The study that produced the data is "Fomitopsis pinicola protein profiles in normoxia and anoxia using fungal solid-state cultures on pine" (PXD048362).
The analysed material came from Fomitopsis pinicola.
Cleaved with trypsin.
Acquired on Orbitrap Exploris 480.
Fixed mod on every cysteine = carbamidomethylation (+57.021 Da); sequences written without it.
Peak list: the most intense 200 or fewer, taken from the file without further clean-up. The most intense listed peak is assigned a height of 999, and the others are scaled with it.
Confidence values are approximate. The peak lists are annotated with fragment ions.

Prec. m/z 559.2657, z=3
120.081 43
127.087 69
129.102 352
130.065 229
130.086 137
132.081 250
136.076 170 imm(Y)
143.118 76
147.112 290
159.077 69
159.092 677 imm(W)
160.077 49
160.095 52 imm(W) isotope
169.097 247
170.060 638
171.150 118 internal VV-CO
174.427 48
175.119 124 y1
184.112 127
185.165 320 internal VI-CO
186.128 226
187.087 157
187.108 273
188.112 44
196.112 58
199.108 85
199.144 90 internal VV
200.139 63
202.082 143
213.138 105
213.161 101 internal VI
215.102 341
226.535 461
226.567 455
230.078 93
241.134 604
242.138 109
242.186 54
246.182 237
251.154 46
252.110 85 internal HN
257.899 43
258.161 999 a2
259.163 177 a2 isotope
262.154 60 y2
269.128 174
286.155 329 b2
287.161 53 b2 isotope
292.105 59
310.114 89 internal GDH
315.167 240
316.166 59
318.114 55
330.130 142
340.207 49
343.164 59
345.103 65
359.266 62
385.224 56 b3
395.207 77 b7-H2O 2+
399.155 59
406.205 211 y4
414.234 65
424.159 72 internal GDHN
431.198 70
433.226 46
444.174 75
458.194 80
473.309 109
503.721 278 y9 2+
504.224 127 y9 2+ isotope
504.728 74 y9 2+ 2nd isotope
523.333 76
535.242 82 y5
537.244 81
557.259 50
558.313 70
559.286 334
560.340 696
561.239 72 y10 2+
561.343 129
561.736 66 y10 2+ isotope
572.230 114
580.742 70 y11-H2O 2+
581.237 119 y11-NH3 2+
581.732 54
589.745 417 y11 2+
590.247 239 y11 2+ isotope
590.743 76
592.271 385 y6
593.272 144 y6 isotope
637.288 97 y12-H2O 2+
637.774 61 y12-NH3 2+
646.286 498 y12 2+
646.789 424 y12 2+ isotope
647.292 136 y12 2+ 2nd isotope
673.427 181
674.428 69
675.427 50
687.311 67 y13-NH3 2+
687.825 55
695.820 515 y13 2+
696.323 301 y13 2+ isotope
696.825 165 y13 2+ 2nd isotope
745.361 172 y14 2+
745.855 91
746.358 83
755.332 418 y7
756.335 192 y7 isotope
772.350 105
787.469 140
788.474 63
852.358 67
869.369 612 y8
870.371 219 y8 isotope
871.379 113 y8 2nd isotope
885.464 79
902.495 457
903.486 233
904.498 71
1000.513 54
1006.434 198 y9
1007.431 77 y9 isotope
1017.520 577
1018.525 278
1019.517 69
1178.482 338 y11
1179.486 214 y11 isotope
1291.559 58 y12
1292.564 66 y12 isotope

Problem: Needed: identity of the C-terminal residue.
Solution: Residue: arginine (R).

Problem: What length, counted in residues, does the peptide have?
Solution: 15 residues in total.

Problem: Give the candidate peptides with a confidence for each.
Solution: WVVIGDHNYGEGSSR, near certain, 99%
Probable co-eluting peptide: VDDNISNIVK, 2+, precursor 558.80. Ions: 147.112 is y1; 215.102 is b2; 246.182 is y2; 330.130 is b3; 359.266 is y3; 444.174 is b4; 473.309 is y4; 557.259 is b5; 560.340 is y5; 673.427 is y6; 787.469 is y7; 902.495 is y8; 1017.520 is y9